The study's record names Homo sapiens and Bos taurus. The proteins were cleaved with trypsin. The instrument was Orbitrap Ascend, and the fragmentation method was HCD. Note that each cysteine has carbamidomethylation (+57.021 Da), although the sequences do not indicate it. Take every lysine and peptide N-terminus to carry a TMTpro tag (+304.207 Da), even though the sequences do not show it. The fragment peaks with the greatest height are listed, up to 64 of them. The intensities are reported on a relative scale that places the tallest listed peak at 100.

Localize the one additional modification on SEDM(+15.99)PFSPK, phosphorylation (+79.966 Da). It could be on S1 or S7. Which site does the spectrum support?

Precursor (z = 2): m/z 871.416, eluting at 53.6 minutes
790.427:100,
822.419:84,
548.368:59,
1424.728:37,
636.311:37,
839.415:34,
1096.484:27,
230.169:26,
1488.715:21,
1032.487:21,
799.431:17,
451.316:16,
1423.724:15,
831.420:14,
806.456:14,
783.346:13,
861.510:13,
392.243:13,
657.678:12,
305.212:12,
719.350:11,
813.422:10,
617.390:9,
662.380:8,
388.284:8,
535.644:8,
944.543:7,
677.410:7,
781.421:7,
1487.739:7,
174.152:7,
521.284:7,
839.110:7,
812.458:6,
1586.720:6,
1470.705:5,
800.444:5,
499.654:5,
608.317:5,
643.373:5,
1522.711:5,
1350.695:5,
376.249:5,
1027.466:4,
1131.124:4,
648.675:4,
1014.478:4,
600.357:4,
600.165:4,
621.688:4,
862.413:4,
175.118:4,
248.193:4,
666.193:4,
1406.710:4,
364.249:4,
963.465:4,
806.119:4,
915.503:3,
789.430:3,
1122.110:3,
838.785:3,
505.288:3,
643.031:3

Ion(s) b1 at 392.243, b3 at 636.311 and b4 at 783.346: match for S7, no match for S1. The modification is placed on S7, which gives SEDM(+15.99)PFS(+79.97)PK.

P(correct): 0.99
Ions assigned: 305.21 (whole tag), 364.25 (a1), 392.24 (b1), 451.32 (y1), 521.28 (b2), 548.37 (y2), 608.32 (a3), 617.39 (y3-H3PO4), 636.31 (b3), 719.35 (b4-CH4SO), 783.35 (b4), 822.42 (precursor-H3PO4²⁺), 839.42 (precursor-CH4SO²⁺), 861.51 (y5-H3PO4), 862.41 (precursor-H2O²⁺), 963.47 (b6-CH4SO), 1027.47 (b6), 1096.48 (b7-H3PO4)